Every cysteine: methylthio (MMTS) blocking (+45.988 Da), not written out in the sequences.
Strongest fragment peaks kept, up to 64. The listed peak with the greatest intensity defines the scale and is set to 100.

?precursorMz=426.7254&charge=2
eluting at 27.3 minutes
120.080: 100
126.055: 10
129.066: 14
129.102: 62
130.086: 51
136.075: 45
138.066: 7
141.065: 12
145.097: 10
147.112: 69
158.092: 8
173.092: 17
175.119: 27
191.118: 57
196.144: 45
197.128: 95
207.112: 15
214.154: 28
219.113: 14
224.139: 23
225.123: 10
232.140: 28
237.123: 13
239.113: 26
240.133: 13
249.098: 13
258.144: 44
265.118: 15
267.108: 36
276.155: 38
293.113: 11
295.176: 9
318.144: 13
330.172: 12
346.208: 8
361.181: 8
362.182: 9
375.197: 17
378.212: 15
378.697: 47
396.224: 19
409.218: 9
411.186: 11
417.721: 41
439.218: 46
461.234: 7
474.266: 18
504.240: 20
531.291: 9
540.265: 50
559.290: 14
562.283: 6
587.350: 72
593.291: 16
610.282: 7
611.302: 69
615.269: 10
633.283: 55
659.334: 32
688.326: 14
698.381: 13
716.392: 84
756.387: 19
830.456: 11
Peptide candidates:
1) QLATYEK 99%
Chemical formula: C38H61N9O13; Precursor mass error: -3.1 ppm; Intensity explained: 37%; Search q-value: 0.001; Order not shown by the fragments: Q1-L2
Identified fragments: y(1)-H2O+ = 129.10, y(1)-NH3+ = 130.09, imm(Y) = 136.08, y(1)+ = 147.11, a(2)+ = 214.15, b(2)-H2O+ = 224.14, b(2)-NH3+ = 225.12, y(2)-H2O+ = 258.14, y(2)+ = 276.16, b(3)-H2O+ = 295.18, b(4)-H2O+ = 396.22, precursor-H2O++ = 417.72, y(3)+ = 439.22, y(4)+ = 540.27, b(5)-H2O+ = 559.29, y(5)-H2O+ = 593.29, y(5)+ = 611.30, b(6)-H2O+ = 688.33

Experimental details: The sample was sourced from Marchantia polymorpha. Proteolytic enzyme: trypsin. How were the spectra acquired? On Orbitrap Exploris 480, using HCD.